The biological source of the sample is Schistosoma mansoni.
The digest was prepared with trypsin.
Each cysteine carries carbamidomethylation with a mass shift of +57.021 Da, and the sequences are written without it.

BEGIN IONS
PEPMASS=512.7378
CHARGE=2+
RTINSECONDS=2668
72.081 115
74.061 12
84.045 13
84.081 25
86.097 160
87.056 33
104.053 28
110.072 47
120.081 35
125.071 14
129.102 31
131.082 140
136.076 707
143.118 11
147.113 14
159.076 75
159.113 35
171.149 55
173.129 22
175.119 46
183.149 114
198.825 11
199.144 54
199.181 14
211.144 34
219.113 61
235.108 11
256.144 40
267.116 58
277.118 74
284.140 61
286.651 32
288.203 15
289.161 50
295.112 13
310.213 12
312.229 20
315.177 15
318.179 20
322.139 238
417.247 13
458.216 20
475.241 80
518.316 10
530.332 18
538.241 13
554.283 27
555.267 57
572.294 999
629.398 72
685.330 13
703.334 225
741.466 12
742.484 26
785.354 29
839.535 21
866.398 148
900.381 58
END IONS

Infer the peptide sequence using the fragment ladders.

Given a precursor m/z of 512.7378 and a charge of 2+, the neutral mass equals 1023.461 Da.

Start at 19.018 (water plus a proton) and follow the y series from the C-terminus:
y1 175.119: +156.101 = R
y(n) 289.161: +114.042 = tentatively N, or G + G
y(n) 475.241: +186.080 = W
y(n) 572.294: +97.053 = P
y(n) 703.334: +131.040 = M
y(n) 866.398: +163.064 = Y
The last y ion falls 158.07 short of MH+, which corresponds to a gap, perhaps A + S, or G + T

b series, N-terminal residue first, counted from a proton (1.007):
b2 159.076: +158.069 = a gap, perhaps A + S, or G + T
b3 322.139: +163.063 = Y

These steps get as far as (158.069 Da)YMPW(114.042 Da)R, leaving the gaps open.

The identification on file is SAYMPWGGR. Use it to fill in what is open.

The gap of 158.069 is SA, calculated 158.069.
The gap of 114.042 is GG, calculated 114.043.
Calculated mass 1023.460 Da; observed 1023.461 Da.

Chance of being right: 99%
Labelled peaks:
y5	572.294
Imm-Y	136.076
b3	322.139
y6	703.334
y7	866.398
a2	131.082
y4	475.241
b2	159.076
PW internal	284.140
YM-CO internal	267.116
y5-NH3	555.267
y3	289.161
y1	175.119
PW-CO internal	256.144
y5++	286.651
Imm-M	104.053
y4-NH3	458.216
YM internal	295.112
AY internal	235.108